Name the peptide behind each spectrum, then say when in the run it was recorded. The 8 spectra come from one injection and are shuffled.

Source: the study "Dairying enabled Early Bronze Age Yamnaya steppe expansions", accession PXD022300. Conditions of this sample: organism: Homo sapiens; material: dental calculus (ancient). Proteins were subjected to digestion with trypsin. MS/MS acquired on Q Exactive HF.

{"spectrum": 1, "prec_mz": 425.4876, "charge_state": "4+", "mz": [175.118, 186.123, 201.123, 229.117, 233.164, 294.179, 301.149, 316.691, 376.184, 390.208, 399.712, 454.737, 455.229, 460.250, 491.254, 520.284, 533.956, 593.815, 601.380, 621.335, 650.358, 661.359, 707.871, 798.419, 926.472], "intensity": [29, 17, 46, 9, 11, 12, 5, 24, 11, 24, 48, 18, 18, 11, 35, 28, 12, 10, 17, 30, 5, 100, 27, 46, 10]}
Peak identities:
m/z 175.118: y1 +R
m/z 390.208: y3 +TN
m/z 491.254: y4 +T
m/z 661.359: y6 +GL
m/z 798.419: y7 +H
m/z 399.712: y7 2+
m/z 926.472: y8 +Q
m/z 520.284: y9 2+ +I
m/z 593.815: y10 2+ +F
m/z 650.358: y11 2+ +L
m/z 707.871: y12 2+ +D
m/z 533.956: y14 3+ +GK
m/z 454.737: y8-H2O 2+
m/z 455.229: y8-NH3 2+
m/z 186.123: internal GK
m/z 201.123: internal DL-CO
m/z 229.117: internal DL
m/z 301.149: internal GKD
m/z 376.184: internal DLF
Top hit: VGKDLFIQHGLTTNR
Reliability: 99%
Retention time: 36.0 min

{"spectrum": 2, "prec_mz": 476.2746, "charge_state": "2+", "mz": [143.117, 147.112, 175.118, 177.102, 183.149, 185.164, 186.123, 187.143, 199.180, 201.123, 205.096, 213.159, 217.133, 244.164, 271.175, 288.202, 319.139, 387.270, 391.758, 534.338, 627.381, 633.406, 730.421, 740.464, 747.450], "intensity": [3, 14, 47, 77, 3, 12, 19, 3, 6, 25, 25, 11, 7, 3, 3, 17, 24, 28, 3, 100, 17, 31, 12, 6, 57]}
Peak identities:
m/z 175.118: y1 +R
m/z 288.202: y2 +L
m/z 387.270: y3 +V
m/z 534.338: y4 +F
m/z 633.406: y5 +V
m/z 747.450: y6 +N
m/z 205.096: b2 +GF
m/z 319.139: b3 +N
m/z 271.175: y2-NH3
m/z 730.421: y6-NH3
m/z 177.102: a2
m/z 185.164: internal VL-CO
m/z 213.159: internal VL
Top hit: GFNVFVLR
Reliability: 99%
Retention time: 63.0 min

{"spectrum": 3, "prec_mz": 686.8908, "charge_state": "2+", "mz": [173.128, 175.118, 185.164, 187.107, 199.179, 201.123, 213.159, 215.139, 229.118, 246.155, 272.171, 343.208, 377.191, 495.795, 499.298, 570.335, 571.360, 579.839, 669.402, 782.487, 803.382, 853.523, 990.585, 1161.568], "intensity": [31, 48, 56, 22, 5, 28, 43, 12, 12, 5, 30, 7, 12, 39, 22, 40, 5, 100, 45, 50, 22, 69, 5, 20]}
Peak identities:
m/z 175.118: y1 +R
m/z 246.155: y2 +A
m/z 343.208: y3 +P
m/z 499.298: y5 +GV
m/z 570.335: y6 +A
m/z 669.402: y7 +V
m/z 782.487: y8 +L
m/z 853.523: y9 +A
m/z 990.585: y10 +H
m/z 495.795: y10 2+
m/z 579.839: y12 2+ +PA
m/z 187.107: a2
m/z 185.164: internal LV-CO
m/z 213.159: internal LV
m/z 377.191: internal PAHA
Top hit: DVPAHALVAGVPAR
Reliability: 99%
Retention time: 36.4 min

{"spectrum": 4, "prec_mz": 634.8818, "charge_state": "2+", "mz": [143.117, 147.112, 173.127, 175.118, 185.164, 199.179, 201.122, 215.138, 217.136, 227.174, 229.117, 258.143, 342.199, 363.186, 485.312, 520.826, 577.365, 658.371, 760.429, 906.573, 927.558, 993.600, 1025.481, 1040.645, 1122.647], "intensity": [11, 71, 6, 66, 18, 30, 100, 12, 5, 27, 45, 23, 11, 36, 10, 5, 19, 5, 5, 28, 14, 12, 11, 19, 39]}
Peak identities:
m/z 147.112: y1 +K
m/z 363.186: y3 +SE
m/z 658.371: y6 +PVV
m/z 927.558: y8 +LR
m/z 1040.645: y9 +I
m/z 520.826: y9 2+
m/z 577.365: y10 2+ +I
m/z 229.117: b2 +DI
m/z 342.199: b3 +I
m/z 906.573: b8
m/z 993.600: b9 +S
m/z 1122.647: b10 +E
m/z 258.143: y2-H2O
m/z 201.122: a2
m/z 199.179: internal II-CO
m/z 227.174: internal II
Top hit: DIILRPVVSEK
Reliability: 99%
Retention time: 40.7 min

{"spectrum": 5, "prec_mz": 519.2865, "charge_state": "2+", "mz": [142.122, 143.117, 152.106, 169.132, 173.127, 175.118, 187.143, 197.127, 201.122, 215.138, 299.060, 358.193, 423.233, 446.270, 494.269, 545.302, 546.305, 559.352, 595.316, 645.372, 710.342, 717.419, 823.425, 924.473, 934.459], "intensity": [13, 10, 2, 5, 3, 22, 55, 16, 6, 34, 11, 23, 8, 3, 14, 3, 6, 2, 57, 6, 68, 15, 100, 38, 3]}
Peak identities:
m/z 175.118: y1 +R
m/z 423.233: y3 +FT
m/z 494.269: y4 +A
m/z 595.316: y5 +T
m/z 710.342: y6 +D
m/z 823.425: y7 +L
m/z 924.473: y8 +T
m/z 215.138: b2 +LT
m/z 197.127: b2-H2O
m/z 187.143: a2
Top hit: LTLDTAFTR
Reliability: 98%
Retention time: 45.8 min

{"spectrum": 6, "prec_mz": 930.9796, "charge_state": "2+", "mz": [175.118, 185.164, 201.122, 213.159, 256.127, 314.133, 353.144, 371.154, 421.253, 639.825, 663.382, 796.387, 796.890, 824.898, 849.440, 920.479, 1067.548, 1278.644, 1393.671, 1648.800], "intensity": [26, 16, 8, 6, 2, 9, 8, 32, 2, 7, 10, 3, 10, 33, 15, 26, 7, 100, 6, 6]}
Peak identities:
m/z 175.118: y1 +R
m/z 421.253: y3 +FV
m/z 663.382: y5 +LE
m/z 849.440: y7 +AD
m/z 920.479: y8 +A
m/z 1067.548: y9 +F
m/z 1278.644: y11 +PN
m/z 639.825: y11 2+
m/z 1393.671: y12 +D
m/z 796.387: y14 2+ +PT
m/z 1648.800: y15 +G
m/z 824.898: y15 2+
m/z 213.159: b2 +IV
m/z 185.164: a2
m/z 256.127: internal GPT
m/z 314.133: internal PTD
m/z 371.154: internal GPTD
Top hit: IVGPTDPNFAADLEFVR
Reliability: 99%
Retention time: 66.1 min

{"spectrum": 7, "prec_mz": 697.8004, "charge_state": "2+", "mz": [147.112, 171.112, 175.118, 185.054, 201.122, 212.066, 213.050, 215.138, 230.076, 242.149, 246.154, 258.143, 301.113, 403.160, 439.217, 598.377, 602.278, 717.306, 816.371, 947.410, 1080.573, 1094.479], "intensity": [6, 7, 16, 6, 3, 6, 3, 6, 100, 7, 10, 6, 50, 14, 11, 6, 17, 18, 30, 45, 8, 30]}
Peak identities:
m/z 147.112: y1 +K
m/z 439.217: y3 +YE
m/z 602.278: y4 +Y
m/z 717.306: y5 +D
m/z 816.371: y6 +V
m/z 947.410: y7 +M
m/z 1094.479: y8 +F
m/z 230.076: b2 +DN
m/z 301.113: b3 +A
m/z 258.143: y2-H2O
m/z 212.066: b2-H2O
m/z 213.050: b2-NH3
Top hit: DNAFMVDYYEK
Reliability: 99%
Retention time: 48.0 min

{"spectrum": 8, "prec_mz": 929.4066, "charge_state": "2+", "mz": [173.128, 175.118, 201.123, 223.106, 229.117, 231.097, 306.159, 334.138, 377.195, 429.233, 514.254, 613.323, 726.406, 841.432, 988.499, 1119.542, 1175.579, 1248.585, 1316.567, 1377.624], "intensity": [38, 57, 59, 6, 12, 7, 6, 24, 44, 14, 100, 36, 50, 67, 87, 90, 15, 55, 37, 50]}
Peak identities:
m/z 175.118: y1 +R
m/z 306.159: y2 +M
m/z 377.195: y3 +A
m/z 514.254: y4 +H
m/z 613.323: y5 +V
m/z 726.406: y6 +L
m/z 841.432: y7 +D
m/z 988.499: y8 +F
m/z 1119.542: y9 +M
m/z 1248.585: y10 +E
m/z 1377.624: y11 +E
m/z 334.138: b3-H2O
m/z 223.106: a2
m/z 201.123: internal DL-CO
m/z 229.117: internal DL
m/z 231.097: internal TE
Top hit: YSTEEEMFDLVHAMR
Reliability: 90%
Retention time: 64.6 min